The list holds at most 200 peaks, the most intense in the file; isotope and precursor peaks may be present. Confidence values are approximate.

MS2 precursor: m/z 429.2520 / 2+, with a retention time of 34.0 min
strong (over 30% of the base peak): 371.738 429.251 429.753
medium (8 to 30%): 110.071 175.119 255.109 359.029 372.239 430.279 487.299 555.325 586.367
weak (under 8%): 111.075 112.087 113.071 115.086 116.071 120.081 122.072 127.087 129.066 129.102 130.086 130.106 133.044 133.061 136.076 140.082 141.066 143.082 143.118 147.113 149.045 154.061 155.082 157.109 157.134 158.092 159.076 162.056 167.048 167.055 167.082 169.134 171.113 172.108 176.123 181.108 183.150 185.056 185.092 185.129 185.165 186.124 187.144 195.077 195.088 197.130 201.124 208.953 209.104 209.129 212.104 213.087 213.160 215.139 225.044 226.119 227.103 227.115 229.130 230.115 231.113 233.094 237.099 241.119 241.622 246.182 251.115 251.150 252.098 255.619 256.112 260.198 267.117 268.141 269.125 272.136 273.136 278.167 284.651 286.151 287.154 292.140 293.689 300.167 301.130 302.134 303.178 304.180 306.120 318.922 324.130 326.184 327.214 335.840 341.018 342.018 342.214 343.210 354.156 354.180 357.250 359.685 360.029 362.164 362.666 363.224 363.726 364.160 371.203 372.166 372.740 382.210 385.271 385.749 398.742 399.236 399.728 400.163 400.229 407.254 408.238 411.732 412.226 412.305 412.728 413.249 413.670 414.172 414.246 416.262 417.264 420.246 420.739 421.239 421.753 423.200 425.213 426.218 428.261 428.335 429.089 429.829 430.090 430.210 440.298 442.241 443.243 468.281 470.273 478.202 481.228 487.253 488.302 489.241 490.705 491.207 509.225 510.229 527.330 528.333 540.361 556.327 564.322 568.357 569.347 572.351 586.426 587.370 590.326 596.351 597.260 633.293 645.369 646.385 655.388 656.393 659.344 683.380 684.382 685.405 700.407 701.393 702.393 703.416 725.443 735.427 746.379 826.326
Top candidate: DRVALQR (confident)
PTMs: none | Calculated monoisotopic mass: 856.4879 Da
Annotation: R-NH3 immonium 112.087; int. VA-CO 143.118; y1-H2O 157.109; int. AL-CO 157.134; y1-NH3 158.092; int. VA 171.113; y1 175.119; y1 iso1 176.123; int. AL 185.129; b2-NH3 255.109; b2-NH3 iso1 256.112; b2 272.136; b2 iso1 273.136; b5++ 278.167; y2-NH3 286.151; y2-NH3 iso1 287.154; y5++ 293.689; y2 303.178; y2 iso1 304.180; int. RVA 327.214; a3 343.210; b3-NH3 354.180; y6-NH3++ 363.224; y6-NH3++ iso1 363.726; b3 371.203; y6++ 371.738; y6++ iso1 372.239; y6++ iso2 372.740; y3-NH3 399.236; a4 414.246; y3 416.262; y3 iso1 417.264; parent-H2O++ 420.246; parent-NH3++ 420.739; parent-NH3++ iso1 421.239; b4-NH3 425.213; b4-NH3 iso1 426.218; parent++ 429.251; parent++ iso1 429.753; int. RVAL 440.298; b4 442.241; b4 iso1 443.243; y4-NH3 470.273; y4 487.299; y4 iso1 488.302; a5 527.330; a5 iso1 528.333; b5 555.325; b5 iso1 556.327; y5 586.367; y5 iso1 587.370; a6 655.388; a6 iso1 656.393; b6 683.380; b6 iso1 684.382; y6-NH3 725.443

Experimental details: Enzyme used for proteolysis: trypsin. The mass spectrometer used was Orbitrap Exploris 480, with HCD as the fragmentation method.